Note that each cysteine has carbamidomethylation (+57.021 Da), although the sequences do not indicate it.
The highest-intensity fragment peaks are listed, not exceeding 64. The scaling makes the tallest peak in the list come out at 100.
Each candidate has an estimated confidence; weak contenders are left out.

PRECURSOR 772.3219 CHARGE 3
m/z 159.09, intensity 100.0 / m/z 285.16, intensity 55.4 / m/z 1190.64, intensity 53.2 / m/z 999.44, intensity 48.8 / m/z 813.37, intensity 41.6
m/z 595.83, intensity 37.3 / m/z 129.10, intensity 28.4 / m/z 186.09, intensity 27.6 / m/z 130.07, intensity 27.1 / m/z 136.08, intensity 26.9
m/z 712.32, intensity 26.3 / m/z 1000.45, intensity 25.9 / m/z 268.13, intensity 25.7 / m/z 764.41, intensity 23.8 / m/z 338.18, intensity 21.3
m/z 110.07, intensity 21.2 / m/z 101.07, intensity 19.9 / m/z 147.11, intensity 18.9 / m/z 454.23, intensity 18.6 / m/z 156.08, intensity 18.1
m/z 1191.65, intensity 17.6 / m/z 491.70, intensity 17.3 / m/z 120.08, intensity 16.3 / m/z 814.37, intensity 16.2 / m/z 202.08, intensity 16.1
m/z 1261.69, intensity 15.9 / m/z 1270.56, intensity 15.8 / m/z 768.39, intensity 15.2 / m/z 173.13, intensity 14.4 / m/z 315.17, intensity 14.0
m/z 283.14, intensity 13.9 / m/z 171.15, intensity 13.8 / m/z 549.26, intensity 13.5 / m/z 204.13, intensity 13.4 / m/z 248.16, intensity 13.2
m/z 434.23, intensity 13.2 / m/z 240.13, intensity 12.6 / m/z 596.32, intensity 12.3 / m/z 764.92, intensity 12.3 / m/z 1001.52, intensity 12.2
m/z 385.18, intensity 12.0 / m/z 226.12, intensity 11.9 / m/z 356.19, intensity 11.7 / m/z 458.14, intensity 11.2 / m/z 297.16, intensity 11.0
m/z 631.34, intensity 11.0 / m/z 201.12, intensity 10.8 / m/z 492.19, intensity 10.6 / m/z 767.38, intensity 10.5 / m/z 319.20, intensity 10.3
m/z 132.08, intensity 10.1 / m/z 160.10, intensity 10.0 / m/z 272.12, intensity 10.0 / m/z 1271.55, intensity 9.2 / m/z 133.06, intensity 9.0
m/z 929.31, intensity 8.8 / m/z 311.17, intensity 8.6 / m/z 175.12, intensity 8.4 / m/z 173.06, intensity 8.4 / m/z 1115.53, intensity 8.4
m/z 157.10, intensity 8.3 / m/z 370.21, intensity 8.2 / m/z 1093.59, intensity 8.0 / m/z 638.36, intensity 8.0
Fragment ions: -
Sequence: no confident match
Measured neutral mass: 2313.944 Da

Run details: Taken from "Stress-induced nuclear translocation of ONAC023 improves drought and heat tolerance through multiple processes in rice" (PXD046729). organism=Oryza sativa. Sample conditions: strain: Zhonghua 11 (japonica); material: seedlings; extract: anti-FLAG immunoprecipitation, in-gel trypsin digest. Measurements were performed with LTQ Orbitrap Velos as the instrument. Fragment m/z values are accurate only to about 0.5.